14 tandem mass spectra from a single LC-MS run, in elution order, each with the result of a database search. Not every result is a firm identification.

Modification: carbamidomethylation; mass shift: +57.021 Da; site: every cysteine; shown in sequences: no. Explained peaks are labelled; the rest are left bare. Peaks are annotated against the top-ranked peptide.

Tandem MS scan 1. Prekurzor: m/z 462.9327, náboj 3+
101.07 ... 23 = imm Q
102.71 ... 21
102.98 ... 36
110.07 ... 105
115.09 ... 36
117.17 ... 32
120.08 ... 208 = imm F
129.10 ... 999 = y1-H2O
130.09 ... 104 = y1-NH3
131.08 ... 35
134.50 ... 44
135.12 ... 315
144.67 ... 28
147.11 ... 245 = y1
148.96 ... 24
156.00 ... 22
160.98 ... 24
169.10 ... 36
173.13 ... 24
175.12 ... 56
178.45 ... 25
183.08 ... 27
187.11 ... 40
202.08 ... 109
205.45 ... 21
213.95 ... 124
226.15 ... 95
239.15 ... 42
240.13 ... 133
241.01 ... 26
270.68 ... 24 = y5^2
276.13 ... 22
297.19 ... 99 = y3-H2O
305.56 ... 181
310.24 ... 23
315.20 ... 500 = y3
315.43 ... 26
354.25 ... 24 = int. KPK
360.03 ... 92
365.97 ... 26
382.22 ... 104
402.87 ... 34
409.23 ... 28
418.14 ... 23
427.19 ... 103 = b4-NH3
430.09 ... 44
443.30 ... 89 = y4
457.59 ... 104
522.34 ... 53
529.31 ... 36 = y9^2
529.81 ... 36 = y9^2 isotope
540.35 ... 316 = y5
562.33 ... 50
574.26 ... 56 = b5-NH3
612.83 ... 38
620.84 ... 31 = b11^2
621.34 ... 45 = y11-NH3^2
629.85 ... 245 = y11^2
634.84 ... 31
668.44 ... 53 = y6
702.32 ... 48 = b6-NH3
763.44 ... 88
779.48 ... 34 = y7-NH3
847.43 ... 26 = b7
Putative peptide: KSNNFQKPKPAK
Estimated probability: 99%

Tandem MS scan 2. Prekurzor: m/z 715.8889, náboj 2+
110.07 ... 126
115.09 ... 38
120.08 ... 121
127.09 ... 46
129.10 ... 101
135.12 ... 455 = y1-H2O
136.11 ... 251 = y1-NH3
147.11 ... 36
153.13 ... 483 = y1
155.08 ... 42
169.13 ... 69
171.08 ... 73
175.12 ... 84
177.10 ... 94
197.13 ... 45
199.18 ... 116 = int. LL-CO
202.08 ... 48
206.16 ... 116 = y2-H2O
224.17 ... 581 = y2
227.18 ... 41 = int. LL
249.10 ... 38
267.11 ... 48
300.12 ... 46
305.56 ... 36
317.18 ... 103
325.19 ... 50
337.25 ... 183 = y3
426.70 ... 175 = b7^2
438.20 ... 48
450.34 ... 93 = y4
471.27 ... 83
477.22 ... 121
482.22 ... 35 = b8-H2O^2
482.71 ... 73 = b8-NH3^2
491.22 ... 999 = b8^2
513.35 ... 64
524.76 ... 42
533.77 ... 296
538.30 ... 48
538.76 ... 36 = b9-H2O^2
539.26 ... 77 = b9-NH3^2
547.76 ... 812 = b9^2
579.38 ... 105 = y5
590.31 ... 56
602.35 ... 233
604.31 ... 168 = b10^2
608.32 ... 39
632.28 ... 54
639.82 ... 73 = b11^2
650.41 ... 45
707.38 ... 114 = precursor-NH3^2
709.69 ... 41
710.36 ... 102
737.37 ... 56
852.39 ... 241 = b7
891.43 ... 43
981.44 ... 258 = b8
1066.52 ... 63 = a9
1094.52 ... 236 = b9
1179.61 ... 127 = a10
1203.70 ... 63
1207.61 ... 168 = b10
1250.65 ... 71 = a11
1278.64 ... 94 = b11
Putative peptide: M(+15.99)EGQR(+6.02)VEELLAK(+6.02)
Estimated probability: 80%

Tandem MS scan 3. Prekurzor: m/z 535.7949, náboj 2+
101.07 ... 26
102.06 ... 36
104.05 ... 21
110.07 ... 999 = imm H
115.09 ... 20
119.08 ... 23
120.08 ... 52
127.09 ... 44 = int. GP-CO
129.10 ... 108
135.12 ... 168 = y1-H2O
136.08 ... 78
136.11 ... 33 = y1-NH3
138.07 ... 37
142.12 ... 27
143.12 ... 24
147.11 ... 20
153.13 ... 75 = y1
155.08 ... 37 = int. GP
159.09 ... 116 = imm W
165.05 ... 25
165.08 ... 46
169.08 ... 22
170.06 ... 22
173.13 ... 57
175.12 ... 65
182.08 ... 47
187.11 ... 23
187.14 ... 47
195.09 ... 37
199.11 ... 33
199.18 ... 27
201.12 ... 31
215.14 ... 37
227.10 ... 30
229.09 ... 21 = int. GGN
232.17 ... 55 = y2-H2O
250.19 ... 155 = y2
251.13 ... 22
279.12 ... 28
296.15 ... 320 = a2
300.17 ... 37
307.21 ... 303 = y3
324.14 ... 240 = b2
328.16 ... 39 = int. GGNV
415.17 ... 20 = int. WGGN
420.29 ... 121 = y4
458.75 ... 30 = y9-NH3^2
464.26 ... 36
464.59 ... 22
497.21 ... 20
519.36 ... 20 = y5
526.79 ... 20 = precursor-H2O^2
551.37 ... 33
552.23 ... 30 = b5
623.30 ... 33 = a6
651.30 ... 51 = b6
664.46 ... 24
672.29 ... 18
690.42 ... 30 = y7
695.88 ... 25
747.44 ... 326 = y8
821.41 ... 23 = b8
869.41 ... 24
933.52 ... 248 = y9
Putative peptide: HWGGNVLGPK(+6.02)
Estimated probability: 99%

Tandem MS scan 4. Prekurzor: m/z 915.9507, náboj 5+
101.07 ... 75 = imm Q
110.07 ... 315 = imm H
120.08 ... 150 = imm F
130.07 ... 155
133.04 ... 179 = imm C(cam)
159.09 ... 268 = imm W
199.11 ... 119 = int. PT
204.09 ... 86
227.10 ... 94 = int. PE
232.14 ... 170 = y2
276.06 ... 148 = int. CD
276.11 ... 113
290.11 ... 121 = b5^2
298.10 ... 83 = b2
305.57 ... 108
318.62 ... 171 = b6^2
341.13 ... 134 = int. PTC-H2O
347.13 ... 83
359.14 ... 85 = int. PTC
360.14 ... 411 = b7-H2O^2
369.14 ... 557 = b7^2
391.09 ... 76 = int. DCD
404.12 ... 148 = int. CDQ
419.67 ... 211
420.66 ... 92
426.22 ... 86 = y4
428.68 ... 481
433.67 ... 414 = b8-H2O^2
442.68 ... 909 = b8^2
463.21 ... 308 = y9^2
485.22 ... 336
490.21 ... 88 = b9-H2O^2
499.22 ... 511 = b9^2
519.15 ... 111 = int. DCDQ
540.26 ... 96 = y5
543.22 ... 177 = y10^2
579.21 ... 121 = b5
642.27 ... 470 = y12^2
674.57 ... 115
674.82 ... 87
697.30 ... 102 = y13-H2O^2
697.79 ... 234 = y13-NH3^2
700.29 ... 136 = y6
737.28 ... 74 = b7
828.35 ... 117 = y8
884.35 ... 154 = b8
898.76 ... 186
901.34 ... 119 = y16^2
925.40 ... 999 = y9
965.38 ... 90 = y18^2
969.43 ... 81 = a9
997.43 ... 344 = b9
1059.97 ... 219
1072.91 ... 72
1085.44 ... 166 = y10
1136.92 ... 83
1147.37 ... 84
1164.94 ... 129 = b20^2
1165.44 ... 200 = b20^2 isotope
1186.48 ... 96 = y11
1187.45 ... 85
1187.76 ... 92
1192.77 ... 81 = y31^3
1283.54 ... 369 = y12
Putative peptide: HCSGHGTFLPETCSCHCDQGWEGADCDQPTCPGACNGHGR with an M+3 precursor
Estimated probability: 85%

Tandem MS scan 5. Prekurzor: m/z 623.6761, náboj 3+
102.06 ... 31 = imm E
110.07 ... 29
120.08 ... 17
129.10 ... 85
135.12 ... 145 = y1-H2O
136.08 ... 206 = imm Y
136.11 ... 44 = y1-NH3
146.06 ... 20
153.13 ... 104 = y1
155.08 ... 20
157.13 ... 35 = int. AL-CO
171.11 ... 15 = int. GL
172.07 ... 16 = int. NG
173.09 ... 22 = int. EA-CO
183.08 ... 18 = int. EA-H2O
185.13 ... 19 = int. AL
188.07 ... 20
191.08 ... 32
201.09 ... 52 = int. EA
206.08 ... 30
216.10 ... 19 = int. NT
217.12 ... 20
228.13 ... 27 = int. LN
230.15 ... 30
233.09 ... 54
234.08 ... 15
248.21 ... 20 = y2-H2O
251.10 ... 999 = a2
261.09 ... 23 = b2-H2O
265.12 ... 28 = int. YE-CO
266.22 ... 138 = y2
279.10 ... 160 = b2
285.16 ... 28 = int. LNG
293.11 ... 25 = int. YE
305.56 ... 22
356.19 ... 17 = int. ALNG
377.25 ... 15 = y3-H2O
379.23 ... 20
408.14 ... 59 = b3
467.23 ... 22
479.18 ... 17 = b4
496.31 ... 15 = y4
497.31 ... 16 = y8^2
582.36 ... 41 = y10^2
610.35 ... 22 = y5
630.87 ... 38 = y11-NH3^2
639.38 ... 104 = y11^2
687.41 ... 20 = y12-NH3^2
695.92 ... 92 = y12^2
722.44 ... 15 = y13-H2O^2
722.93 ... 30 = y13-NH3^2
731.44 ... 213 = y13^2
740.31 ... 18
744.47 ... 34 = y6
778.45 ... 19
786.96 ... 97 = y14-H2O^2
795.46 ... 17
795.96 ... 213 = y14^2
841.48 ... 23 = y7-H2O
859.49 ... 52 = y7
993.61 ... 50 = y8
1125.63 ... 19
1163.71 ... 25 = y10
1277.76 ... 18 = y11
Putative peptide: DYEALNGLK(+6.02)DK(+6.02)NTELK(+6.02)
Estimated probability: 99%

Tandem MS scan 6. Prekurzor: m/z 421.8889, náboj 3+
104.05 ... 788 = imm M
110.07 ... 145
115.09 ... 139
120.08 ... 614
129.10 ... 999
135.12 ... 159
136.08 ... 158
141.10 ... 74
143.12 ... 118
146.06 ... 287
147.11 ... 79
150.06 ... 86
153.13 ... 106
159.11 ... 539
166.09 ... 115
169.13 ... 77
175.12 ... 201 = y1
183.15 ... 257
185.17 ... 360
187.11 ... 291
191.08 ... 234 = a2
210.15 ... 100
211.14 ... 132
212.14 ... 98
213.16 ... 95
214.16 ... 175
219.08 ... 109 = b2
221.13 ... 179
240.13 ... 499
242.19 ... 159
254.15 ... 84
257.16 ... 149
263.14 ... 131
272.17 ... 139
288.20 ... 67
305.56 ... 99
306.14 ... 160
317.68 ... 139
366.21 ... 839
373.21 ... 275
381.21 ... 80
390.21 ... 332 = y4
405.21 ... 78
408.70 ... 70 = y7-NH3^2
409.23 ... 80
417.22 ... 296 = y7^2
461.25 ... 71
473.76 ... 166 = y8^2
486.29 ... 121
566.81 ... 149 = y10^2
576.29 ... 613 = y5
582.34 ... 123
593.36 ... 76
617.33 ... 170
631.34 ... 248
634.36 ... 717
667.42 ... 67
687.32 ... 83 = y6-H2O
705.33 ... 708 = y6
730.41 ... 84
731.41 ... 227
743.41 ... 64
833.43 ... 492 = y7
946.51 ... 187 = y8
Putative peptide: MSVIKEWGTGR
Estimated probability: 99%

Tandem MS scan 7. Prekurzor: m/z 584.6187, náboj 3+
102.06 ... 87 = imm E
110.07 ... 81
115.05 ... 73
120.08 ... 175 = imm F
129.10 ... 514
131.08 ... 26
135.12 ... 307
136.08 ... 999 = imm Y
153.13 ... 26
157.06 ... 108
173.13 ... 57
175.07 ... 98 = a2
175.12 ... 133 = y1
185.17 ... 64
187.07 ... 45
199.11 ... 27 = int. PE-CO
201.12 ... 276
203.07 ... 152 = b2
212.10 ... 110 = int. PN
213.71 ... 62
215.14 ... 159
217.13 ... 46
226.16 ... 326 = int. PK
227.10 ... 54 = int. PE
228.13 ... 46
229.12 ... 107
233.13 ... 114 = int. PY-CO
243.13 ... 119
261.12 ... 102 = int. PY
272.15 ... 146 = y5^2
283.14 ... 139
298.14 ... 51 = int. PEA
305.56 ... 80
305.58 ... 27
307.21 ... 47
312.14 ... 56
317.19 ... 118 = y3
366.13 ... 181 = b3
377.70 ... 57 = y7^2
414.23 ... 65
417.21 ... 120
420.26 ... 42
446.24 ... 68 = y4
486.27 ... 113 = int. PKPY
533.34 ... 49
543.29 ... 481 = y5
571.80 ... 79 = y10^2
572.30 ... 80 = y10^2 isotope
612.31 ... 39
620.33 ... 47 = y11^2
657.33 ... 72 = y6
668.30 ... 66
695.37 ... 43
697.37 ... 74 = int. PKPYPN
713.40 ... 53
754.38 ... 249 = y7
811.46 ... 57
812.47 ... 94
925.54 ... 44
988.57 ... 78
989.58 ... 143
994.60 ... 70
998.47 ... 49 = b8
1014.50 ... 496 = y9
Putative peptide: SDYFPKPYPNPEAAR
Estimated probability: 99%

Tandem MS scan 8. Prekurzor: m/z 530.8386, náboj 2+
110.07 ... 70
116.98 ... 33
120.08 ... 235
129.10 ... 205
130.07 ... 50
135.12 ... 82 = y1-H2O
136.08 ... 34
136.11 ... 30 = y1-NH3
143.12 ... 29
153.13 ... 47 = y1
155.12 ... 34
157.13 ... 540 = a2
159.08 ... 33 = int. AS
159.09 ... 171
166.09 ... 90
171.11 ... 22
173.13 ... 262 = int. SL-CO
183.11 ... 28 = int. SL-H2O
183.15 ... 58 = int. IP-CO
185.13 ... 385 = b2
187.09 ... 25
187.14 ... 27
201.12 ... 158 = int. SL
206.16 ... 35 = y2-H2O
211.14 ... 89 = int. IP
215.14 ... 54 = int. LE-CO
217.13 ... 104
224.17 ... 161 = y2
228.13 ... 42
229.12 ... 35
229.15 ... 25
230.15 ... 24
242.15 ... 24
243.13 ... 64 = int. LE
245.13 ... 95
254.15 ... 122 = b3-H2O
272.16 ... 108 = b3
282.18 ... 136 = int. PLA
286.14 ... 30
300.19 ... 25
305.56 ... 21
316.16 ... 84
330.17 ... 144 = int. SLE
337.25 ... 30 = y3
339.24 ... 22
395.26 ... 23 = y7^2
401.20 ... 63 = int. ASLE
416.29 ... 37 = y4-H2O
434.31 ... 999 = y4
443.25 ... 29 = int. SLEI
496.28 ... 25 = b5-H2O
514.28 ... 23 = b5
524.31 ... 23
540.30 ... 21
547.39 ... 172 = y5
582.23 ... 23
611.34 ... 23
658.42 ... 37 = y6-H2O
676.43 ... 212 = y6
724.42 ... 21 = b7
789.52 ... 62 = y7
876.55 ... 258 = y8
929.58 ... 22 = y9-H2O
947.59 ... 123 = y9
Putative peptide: IASLEIPLAK(+6.02)
Estimated probability: 99%

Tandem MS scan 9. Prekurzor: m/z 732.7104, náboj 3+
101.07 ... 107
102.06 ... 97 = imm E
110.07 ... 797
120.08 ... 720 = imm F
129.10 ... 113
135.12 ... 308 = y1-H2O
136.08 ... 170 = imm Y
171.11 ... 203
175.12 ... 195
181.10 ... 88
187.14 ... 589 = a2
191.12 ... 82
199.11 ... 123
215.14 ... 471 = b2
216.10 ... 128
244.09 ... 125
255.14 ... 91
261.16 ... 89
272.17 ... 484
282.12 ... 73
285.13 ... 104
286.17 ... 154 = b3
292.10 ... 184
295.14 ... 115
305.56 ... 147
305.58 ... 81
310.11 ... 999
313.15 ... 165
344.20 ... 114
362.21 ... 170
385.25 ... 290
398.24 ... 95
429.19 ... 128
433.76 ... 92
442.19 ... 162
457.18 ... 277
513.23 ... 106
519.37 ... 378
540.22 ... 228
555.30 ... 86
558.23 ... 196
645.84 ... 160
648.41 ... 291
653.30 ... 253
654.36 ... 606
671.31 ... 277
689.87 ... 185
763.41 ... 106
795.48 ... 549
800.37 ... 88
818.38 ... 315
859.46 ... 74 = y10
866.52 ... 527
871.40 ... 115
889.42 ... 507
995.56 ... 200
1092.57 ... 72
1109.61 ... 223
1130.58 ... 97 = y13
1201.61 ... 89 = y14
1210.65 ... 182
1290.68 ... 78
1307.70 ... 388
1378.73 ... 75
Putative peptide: TLAYLFSGAAAAAEAESGGGGGK(+6.02)K(+6.02)
Estimated probability: 60%

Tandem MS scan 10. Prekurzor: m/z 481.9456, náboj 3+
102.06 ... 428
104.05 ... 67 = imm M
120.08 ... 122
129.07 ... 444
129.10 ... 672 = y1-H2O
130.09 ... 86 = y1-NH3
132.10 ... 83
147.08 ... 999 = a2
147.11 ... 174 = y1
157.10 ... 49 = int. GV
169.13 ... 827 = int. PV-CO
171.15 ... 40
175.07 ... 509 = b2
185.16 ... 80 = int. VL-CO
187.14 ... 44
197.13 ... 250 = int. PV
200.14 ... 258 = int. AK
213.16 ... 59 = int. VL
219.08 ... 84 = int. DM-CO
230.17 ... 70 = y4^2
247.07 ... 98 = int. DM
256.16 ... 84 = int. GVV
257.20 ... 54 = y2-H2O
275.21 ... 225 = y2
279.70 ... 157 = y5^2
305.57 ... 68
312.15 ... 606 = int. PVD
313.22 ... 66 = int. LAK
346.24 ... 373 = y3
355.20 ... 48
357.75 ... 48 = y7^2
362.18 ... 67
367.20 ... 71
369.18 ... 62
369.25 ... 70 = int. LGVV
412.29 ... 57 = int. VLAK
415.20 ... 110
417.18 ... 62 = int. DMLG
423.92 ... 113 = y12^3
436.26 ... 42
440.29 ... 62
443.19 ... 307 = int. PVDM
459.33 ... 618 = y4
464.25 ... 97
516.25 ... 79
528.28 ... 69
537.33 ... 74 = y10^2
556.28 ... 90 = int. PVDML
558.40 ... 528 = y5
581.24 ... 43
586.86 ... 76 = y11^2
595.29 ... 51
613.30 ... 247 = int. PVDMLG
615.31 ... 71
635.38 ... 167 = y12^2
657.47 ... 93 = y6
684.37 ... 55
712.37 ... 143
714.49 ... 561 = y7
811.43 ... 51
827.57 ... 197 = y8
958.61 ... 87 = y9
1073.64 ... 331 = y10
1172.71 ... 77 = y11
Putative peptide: SSPVDMLGVVLAKK
Estimated probability: 99%

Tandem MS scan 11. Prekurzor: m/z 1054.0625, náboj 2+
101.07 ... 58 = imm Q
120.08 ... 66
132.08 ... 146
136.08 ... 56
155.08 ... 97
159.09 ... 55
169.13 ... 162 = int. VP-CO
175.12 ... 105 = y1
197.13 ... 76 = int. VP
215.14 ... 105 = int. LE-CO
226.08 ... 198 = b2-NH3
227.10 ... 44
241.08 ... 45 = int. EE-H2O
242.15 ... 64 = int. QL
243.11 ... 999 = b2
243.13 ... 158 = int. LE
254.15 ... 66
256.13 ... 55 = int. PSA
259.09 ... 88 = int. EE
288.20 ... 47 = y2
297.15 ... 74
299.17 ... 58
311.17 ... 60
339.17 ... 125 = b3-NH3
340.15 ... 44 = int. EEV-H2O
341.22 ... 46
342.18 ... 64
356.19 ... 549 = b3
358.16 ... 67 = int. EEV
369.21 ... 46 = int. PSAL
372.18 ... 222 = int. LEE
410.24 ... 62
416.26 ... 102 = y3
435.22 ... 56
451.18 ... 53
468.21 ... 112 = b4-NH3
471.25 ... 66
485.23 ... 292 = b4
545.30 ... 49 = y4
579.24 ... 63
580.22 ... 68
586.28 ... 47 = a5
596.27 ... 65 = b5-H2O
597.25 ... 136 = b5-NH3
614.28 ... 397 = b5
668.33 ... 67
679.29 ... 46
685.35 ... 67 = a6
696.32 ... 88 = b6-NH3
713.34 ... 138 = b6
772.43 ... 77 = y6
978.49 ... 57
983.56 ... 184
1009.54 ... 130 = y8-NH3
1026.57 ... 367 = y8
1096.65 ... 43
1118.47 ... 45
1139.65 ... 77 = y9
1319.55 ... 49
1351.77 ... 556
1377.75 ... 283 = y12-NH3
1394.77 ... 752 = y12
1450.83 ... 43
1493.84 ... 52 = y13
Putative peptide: NQLEEVPSALPR(+0.98)NLEQLR
Estimated probability: 90%

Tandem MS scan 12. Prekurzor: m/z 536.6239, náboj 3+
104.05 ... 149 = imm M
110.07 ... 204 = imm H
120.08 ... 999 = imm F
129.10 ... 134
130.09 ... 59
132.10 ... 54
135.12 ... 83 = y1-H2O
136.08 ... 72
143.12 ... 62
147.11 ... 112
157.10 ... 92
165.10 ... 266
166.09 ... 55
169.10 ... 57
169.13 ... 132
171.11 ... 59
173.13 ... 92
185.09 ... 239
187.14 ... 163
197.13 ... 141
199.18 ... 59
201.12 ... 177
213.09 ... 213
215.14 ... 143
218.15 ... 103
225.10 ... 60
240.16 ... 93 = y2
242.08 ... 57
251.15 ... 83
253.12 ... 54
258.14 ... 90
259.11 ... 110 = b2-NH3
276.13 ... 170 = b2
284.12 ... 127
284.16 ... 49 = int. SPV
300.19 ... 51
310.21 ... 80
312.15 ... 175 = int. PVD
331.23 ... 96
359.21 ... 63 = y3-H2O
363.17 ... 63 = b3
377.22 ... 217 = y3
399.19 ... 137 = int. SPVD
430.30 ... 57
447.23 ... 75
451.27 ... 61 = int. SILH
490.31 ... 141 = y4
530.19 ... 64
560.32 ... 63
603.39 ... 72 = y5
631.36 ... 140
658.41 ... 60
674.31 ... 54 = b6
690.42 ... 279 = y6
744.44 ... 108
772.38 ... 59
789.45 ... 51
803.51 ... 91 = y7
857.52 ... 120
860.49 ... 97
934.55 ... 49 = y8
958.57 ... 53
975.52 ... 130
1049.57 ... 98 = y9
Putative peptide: FQSPVDMLSILHSK(+6.02)
Estimated probability: 99%

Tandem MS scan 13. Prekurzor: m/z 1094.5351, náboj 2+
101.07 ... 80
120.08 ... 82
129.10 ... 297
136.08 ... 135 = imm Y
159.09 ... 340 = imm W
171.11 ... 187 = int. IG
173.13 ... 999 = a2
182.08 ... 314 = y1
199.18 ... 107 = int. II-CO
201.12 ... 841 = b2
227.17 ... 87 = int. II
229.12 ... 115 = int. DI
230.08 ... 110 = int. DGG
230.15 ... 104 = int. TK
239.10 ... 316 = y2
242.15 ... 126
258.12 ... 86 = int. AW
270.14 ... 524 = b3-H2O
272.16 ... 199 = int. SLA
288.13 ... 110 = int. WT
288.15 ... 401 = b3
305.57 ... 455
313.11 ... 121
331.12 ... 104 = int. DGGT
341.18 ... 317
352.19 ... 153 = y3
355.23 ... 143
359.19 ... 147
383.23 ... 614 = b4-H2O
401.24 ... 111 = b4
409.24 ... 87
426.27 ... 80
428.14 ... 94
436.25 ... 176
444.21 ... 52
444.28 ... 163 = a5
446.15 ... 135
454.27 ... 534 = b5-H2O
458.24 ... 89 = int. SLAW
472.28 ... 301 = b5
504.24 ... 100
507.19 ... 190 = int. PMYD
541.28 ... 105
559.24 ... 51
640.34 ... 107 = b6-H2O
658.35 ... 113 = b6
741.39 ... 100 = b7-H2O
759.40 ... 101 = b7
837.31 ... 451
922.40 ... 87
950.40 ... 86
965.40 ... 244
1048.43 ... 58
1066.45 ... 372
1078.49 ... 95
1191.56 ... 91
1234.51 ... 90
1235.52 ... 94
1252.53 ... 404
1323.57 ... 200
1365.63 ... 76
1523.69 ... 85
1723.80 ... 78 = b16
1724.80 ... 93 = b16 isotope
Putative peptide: SISLAWTKPMYDGGTDIIGY
Estimated probability: 99%

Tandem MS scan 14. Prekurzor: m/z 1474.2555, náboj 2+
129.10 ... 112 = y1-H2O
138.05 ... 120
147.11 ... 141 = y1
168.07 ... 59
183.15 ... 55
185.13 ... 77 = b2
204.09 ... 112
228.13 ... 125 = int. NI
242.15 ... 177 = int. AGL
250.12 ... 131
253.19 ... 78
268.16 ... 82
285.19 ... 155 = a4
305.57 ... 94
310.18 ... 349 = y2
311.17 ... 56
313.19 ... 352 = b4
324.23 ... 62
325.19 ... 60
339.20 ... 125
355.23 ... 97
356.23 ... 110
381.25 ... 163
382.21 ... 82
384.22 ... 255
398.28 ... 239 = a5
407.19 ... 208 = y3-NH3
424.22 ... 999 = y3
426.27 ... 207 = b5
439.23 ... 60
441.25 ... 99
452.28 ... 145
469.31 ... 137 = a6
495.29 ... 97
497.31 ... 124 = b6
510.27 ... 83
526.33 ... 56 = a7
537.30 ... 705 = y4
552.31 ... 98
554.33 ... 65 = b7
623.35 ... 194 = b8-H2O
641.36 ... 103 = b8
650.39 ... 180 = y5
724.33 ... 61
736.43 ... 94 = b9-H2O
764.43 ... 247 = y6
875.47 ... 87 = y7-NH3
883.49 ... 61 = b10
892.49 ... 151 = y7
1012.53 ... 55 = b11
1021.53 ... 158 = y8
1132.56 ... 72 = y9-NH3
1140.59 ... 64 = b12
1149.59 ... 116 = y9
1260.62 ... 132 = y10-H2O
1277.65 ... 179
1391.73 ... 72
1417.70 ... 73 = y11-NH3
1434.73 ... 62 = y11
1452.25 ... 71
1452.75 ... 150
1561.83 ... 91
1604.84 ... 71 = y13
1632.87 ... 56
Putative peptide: LAAGLAGSLEEQMAGLRQ(+0.98)QEQNIINYK with an M+1 precursor
Estimated probability: 75%
Other candidates: LAAGLAGSLEEQMAGLRQQ(+0.98)EQNIINYK with an M+1 precursor (15%)

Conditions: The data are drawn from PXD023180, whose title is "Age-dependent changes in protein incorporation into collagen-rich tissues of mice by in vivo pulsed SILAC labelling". Sample source (organism): Mus musculus. Bone/cartilage: DTT/IAA, 4 M GuHCl, trypsin; plasma and cryomilled skin: urea/SDS extraction, methanol/chloroform precipitation, trypsin; C18 SPE. Nano-LC (50 cm EASY-Spray, 60 min gradient) on Orbitrap Fusion Lumos or Q Exactive HF. Conditions of this sample: treatment: pulsed SILAC heavy lysine diet. Protein cleavage by trypsin. MS2 fragmentation method: HCD.